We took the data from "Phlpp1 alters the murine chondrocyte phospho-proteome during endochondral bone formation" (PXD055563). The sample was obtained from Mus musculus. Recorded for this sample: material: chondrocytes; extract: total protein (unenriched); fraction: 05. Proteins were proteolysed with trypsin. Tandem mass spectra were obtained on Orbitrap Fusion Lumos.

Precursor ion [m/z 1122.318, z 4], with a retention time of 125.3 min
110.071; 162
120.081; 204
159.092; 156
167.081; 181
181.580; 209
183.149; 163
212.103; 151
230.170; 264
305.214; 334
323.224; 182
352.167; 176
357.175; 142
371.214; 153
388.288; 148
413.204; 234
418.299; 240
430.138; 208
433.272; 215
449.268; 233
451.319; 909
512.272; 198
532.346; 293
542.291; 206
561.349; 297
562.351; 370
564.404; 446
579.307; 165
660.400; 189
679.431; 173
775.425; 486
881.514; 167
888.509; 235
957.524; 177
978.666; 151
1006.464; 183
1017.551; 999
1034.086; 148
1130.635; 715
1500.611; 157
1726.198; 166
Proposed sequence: [TMTpro]-QVQDLELPSVEVDPC[Carbamidomethyl]GDAQAAAEGAVLGLYEYDDLK[TMTpro] (confidence 0.90)
Modified residues: a TMTpro tag on the N-terminus, carbamidomethylation on C15 and a TMTpro tag on K36
Monoisotopic mass: 4485.2394 Da
Explained intensity: 56%
Cleavages seen: 11 of 35
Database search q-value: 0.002
From protein: Cytosol aminopeptidase (Lap3, Q9CPY7)
Position in protein: 131-166
Protein's organism: Mus musculus
Measured neutral mass: 4485.243 Da
What each peak is: 305.21 whole tag, 357.18 int QDL, 413.20 int PSVE, 430.14 int DPC[Carbamidomethyl]G, 433.27 b1+, 451.32 y1+, 512.27 int PSVEV, 532.35 b2+, 564.40 y2+, 660.40 b3+, 679.43 y3+, 775.43 b4+, 888.51 b5+, 957.52 y5+, 1017.55 b6+, 1130.64 b7+